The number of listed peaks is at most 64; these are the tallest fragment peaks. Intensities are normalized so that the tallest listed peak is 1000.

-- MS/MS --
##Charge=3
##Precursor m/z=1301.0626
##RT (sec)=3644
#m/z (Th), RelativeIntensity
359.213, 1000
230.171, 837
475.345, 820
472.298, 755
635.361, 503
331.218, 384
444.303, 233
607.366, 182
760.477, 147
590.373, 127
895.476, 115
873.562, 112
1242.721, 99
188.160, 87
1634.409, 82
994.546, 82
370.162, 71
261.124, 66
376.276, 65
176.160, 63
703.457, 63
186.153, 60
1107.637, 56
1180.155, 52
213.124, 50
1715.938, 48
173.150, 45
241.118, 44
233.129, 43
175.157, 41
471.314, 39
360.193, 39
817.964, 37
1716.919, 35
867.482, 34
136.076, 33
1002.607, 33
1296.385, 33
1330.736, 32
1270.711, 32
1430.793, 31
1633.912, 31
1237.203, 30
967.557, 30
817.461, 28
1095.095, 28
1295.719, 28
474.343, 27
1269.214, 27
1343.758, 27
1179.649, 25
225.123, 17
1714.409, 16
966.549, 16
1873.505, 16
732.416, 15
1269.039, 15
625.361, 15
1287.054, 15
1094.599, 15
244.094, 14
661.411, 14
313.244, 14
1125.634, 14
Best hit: [+229.1629]-EIYPYVIQELRPTLNELGISTPE[+14.0157]ELGLDK[+229.1629]V 0.80; else [+229.1629]-EIYPYVIQELRPTLNELGISTPEE[+14.0157]LGLDK[+229.1629]V 0.05
Protein's organism: Mus musculus; Neutral mass: 3900.166 Da
Identified fragments for the leading candidate: y2 at 475.345, y3 at 590.373, y4 at 703.457, y5 at 760.477, y6 at 873.562, y7 at 1002.607, y9 at 1242.721, y10 at 1343.758, y11 at 1430.793, y21(2+) at 1269.214, b1 at 359.213, b2 at 472.298, b3 at 635.361, b4 at 732.416, b5 at 895.476, b6 at 994.546, b7 at 1107.637, b11 at 1633.912, b11(2+) at 817.461, b16(2+) at 1094.599, b18(2+) at 1179.649, y19-H2O(2+) at 1125.634, b20-H2O(2+) at 1270.711, a1 at 331.218, a2 at 444.303, a3 at 607.366, a5 at 867.482, a6 at 966.549, internal-PE[+14.0157]-CO at 213.124, internal-YP-CO at 233.129, internal-PE[+14.0157] at 241.118, internal-NE at 244.094, internal-YP at 261.124, internal-PYV at 360.193, internal-PE[+14.0157]E at 370.162, imm Y at 136.076, tag ion at 230.171, b11(2+)+i at 817.964, b16(2+)+i at 1095.095, b18(2+)+i at 1180.155

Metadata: Sampled organism(s): Mus musculus. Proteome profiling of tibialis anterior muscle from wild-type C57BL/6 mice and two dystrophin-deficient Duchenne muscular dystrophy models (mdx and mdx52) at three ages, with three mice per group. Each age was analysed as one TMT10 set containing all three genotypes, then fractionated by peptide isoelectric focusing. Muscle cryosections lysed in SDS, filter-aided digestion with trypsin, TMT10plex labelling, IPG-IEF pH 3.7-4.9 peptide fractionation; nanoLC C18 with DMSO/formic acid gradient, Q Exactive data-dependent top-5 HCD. Recorded for this sample: strain: C57BL/6 background; material: tibialis anterior muscle; health: mixed: healthy and Duchenne muscular dystrophy models; multiplexed genotypes: wild type, mdx, mdx52 (3 mice each); fraction: IEF fraction 32. Enzyme: trypsin. Precursors were fragmented using HCD; instrument: Q Exactive.